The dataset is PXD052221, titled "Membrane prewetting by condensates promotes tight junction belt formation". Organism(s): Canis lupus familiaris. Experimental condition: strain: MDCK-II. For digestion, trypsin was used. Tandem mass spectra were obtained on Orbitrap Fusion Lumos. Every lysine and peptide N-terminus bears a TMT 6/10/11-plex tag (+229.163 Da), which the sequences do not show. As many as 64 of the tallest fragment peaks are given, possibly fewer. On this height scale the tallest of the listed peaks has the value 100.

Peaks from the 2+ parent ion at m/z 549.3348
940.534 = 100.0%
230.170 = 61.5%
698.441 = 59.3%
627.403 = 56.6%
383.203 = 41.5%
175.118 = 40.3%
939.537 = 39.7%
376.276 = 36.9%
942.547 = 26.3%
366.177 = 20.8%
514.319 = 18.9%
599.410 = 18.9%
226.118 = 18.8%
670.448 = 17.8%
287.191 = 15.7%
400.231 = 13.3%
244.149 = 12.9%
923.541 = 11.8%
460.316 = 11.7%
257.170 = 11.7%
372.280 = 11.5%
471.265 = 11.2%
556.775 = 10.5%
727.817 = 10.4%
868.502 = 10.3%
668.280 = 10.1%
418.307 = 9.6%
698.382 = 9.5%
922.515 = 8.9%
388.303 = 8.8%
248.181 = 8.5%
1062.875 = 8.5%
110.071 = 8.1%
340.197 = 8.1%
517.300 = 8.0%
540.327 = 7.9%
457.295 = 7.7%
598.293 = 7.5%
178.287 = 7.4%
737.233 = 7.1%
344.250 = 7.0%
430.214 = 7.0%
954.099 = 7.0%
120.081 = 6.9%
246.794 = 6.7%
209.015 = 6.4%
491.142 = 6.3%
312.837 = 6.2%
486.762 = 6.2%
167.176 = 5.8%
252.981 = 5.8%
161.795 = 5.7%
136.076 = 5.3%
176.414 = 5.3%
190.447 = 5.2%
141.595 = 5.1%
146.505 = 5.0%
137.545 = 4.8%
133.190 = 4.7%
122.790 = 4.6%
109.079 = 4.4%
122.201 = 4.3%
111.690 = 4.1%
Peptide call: GLGGLAPQR, 99%
Monoisotopic mass: 1096.6556 Da | Error: -0.5 ppm | Backbone bonds with an ion: 7 of 8 | Protein: Tensin 4 (TNS4, A0A8C0SL94) | Protein positions: 259-267 | Precursor neutral mass: 1096.655 Da | Order not shown by the fragments: P7-Q8
Peaks accounted for: y1 at 175.118 | y3 at 400.231 | y4 at 471.265 | y7 at 698.382 | b1 at 287.191 | b3 at 457.295 | b4 at 514.319 | b5 at 627.403 | b6 at 698.441 | b8 at 923.541 | y3-NH3 at 383.203 | a2 at 372.280 | a5 at 599.410 | a6 at 670.448 | parent-H2O^2 at 540.327 | cleaved tag at 230.170